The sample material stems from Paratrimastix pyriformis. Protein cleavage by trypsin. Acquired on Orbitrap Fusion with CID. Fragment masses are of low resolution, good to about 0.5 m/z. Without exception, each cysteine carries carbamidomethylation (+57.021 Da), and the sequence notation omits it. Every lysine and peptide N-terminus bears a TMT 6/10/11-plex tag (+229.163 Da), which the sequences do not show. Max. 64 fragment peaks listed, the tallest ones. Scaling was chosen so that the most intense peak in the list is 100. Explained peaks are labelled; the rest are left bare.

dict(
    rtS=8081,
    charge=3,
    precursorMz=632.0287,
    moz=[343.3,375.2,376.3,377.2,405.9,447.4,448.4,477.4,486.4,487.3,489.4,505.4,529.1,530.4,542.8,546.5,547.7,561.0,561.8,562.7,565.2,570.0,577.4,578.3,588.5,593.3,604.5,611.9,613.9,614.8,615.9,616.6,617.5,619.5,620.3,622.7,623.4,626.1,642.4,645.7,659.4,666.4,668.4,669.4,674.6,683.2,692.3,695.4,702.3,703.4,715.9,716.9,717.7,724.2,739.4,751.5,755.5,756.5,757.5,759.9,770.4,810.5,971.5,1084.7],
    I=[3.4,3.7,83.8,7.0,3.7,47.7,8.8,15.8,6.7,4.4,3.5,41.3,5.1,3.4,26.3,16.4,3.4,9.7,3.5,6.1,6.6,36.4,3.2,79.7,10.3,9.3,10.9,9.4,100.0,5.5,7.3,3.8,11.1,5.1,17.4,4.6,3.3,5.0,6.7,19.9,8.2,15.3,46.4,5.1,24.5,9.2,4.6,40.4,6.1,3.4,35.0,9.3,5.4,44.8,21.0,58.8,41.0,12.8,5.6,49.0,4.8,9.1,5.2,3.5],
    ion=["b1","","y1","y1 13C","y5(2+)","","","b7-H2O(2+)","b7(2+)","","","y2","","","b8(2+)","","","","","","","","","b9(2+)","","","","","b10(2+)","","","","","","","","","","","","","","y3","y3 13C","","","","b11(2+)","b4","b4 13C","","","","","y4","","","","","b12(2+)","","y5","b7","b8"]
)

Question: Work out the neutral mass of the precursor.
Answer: 1893.064 Da, where the mass equals 3 times (m/z − 1.00728).

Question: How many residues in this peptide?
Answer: Peptide length = 13 residues.

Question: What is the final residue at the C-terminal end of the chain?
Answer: That is lysine (K).

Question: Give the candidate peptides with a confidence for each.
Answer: IPDFPTAIAAYEK
Estimated probability: 99%

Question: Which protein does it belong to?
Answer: Multisubstrate pseudouridine synthase 7 (PAPYR_1242, A0ABQ8USG0), residues 63 to 75.